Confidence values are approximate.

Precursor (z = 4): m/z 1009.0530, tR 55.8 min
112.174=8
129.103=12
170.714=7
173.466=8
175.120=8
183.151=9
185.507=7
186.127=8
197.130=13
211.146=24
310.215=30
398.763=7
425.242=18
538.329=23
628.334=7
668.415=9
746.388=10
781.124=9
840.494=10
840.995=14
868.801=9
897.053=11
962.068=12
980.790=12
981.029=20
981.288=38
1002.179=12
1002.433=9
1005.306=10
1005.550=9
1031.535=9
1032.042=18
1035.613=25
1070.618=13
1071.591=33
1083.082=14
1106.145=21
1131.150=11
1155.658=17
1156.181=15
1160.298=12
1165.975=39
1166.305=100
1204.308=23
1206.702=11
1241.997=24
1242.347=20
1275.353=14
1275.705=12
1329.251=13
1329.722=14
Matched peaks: 1166.305 = y32^3 M+1, 1165.975 = y32^3, 310.215 = b3, 1035.613 = y9-NH3, 211.146 = b2, 1241.997 = y34^3, 1204.308 = y33^3, 538.329 = b5, 1106.145 = y20^2, 425.242 = internal PVLD, 1155.658 = y21^2, 840.995 = y15^2 M+1, 1070.618 = y19^2, 1329.251 = y24^2, 980.790 = y36^4, 897.053 = y16^2, 840.494 = y15^2, 746.388 = b14^2, 1031.535 = b10-NH3, 668.415 = y12^2, 183.151 = a2, 175.120 = y1
Likeliest peptide: LPVLDPSTPQEAKDMTVAAFELSEQLGLPVILRPTTR
Reliability: 90%
Other candidates: none close
Molecular formula: C180H298N46O56S
Monoisotopic mass: 4032.1606 Da
Error: +5.5 ppm
Cleavages seen: 14 of 36
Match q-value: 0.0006
Measured neutral mass: 4032.183 Da
Stretches of unproven order: P6-K13, M15-T16, A19-E21, S23-Q25, L26-T36

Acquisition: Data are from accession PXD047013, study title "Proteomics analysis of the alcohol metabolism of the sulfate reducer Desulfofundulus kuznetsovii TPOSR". The analysed material came from Desulfofundulus sp. TPOSR. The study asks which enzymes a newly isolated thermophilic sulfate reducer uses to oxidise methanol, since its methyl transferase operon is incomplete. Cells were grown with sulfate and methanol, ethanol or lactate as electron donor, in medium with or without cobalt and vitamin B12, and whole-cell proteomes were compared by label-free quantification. Recorded for this sample: strain: TPOSR (DSM 110707); genome: GCF_011393055.1; material: cells; treatment: lactate (20 mM) as electron donor; time: mid-exponential phase. Proteins were subjected to digestion with trypsin. The mass spectrometer used was Orbitrap Exploris 480, with HCD as the fragmentation method.